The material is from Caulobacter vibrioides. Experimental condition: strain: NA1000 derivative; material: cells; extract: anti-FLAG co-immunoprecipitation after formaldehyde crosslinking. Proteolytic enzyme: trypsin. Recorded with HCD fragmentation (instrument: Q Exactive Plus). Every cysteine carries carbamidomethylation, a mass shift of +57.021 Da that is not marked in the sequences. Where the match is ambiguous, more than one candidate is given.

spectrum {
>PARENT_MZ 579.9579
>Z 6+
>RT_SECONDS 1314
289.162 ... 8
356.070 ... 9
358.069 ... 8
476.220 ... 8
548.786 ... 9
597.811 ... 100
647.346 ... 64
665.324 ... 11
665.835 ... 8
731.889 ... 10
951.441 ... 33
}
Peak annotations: y3 +GGR (289.162), y11 (951.441), y11++ (476.220), y15++ (665.324), b11++ (597.811), b12++ +V (647.346)
Proposed peptide: FHRPLRGSGADVPASGPADSGLGLAHPGHAGAGDGGR
Est. probability: 60%
Observed mass: 3473.704 Da